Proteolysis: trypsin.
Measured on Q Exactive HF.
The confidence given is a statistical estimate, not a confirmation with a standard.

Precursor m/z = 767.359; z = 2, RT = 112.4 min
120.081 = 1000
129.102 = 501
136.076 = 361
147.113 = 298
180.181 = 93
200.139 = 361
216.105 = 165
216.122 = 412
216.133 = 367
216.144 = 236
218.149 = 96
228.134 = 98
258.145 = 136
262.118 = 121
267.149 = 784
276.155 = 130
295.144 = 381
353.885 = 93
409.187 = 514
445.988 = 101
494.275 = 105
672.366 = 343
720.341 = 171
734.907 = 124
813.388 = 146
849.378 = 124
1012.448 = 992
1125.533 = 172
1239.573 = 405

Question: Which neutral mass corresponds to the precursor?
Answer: First m/z − 1.00728, then × 2: 1532.703 Da.

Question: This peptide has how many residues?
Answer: Residue count: 12.

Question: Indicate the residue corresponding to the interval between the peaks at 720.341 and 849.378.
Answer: The distance between the peaks is 129.037, which fits the residue mass of glutamate (E), 129.043.

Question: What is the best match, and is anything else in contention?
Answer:
  FFNIYESEEVEK (99%)

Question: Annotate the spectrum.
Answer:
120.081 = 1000 [F immonium]
129.102 = 501 [y1-H2O]
136.076 = 361 [Y immonium]
147.113 = 298 [y1]
180.181 = 93 [?]
200.139 = 361 [internal-NI-CO]
216.105 = 165 [?]
216.122 = 412 [?]
216.133 = 367 [?]
216.144 = 236 [?]
218.149 = 96 [?]
228.134 = 98 [internal-NI]
258.145 = 136 [y2-H2O]
262.118 = 121 [internal-FN]
267.149 = 784 [a2]
276.155 = 130 [y2]
295.144 = 381 [b2]
353.885 = 93 [?]
409.187 = 514 [b3]
445.988 = 101 [?]
494.275 = 105 [?]
672.366 = 343 [?]
720.341 = 171 [y6]
734.907 = 124 [?]
813.388 = 146 [?]
849.378 = 124 [y7]
1012.448 = 992 [y8]
1125.533 = 172 [y9]
1239.573 = 405 [y10]

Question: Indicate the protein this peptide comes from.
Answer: CheC, inhibitor of MCP methylation (NAMH_0902, B9L9J7, Nautilia profundicola), residues 97 to 108.